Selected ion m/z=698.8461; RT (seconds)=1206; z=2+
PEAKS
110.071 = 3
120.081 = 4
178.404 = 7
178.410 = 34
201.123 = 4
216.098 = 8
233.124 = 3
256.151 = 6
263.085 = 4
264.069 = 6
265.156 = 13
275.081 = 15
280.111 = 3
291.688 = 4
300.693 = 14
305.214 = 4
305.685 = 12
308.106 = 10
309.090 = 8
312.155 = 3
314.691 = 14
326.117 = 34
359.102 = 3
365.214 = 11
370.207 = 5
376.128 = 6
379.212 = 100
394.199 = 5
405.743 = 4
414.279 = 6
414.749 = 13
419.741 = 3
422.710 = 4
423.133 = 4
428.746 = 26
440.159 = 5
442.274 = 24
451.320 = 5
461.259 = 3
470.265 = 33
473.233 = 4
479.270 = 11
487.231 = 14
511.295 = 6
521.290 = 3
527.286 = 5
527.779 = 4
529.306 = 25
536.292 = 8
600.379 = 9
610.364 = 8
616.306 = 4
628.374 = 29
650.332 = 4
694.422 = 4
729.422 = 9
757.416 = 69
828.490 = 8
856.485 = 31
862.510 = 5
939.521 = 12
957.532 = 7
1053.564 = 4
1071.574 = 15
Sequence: [TMTpro]-HSVEVTNC[Carbamidomethyl]F [very strong, 99%]
Chemical formula: C54[13C]7H94N14[15N]2O19S | Bonds covered: 8 of 8 | Protein match: Eukaryotic translation initiation factor 3 subunit F (EIF3F, O00303) | Protein positions: 127-135 | Protein's organism: Homo sapiens | Precursor neutral mass: 1395.678 Da
Matched peaks: 110.071 = immonium H, 120.081 = immonium F, 201.123 = internal-VT, 216.098 = internal-TN, 275.081 = internal-NC[Carbamidomethyl], 305.214 = intact tag, 308.106 = y2-H2O, 326.117 = y2, 370.207 = b4-H2O++, 376.128 = internal-TNC[Carbamidomethyl], 379.212 = b4++, 414.279 = a1, 419.741 = b5-H2O++, 423.133 = y3-NH3, 428.746 = b5++, 440.159 = y3, 442.274 = b1, 470.265 = b6-H2O++, 479.270 = b6++, 511.295 = b2-H2O, 527.286 = b7-H2O++, 527.779 = b7-NH3++, 529.306 = b2, 536.292 = b7++, 600.379 = a3, 610.364 = b3-H2O, 616.306 = b8++, 628.374 = b3, 729.422 = a4, 757.416 = b4, 828.490 = a5, 856.485 = b5, 939.521 = b6-H2O, 957.532 = b6, 1053.564 = b7-H2O, 1071.574 = b7

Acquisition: The sample comes from Homo sapiens. Digestion was done with trypsin. Peptides were fragmented with HCD and the spectra were recorded on Orbitrap Fusion Lumos.